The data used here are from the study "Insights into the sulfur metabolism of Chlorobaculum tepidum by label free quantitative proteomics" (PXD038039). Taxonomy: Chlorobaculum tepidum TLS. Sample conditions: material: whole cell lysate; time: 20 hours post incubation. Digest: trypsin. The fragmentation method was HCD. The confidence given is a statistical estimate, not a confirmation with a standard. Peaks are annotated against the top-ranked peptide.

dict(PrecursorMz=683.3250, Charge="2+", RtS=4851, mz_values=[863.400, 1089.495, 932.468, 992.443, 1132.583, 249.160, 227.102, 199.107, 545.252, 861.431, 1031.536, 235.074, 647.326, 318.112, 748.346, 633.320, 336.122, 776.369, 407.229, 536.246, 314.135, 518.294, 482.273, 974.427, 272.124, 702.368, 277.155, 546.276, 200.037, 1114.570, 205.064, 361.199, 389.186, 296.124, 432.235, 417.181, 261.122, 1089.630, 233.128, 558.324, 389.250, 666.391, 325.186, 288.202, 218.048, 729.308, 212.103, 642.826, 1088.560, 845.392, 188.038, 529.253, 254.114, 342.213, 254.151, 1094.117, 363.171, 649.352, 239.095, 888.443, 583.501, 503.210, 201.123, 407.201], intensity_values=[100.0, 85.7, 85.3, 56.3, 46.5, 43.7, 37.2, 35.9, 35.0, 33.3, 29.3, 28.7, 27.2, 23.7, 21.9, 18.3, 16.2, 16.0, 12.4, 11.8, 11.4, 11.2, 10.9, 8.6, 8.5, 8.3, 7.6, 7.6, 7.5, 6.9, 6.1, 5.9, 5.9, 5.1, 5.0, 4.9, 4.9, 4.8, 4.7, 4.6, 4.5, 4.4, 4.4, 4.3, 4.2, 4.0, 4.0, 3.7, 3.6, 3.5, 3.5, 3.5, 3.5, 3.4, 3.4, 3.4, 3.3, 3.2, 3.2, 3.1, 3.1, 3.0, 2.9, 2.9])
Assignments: y7 = 863.400 | y9 = 1089.495 | y8 = 992.443 | a2 = 249.160 | internal PE = 227.102 | internal PE-CO = 199.107 | y9^2 = 545.252 | y5 = 647.326 | y6 = 776.369 | y9-H2O^2 = 536.246 | internal PES = 314.135 | y8-H2O = 974.427 | b2 = 277.155 | y4 = 546.276 | y2 = 361.199 | internal PES-H2O = 296.124 | y3 = 432.235 | internal YP = 261.122 | internal YP-CO = 233.128 | y7-H2O = 845.392 | y4-NH3 = 529.253
Proposed peptides:
* IYPESETNAWR (99%)
Monoisotopic mass: 1364.6361 Da | Error: -0.5 ppm | Matched intensity: 52% | Backbone bonds with an ion: 8 of 10 | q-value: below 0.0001 | Organism: Chlorobaculum tepidum | Observed mass: 1364.635 Da | Order not shown by the fragments: I1-Y2, W10-R11
Apparently also in the isolation window: SM(+15.99)TVALDDETIR (2+, m/z 683.83): b2 = 235.074 | y2 = 288.202 | b3 = 336.122 | y3 = 389.250 | y4 = 518.294 | y5 = 633.320 | y6 = 748.346 | y7 = 861.431 | y8 = 932.468 | y9 = 1031.536 | y10 = 1132.583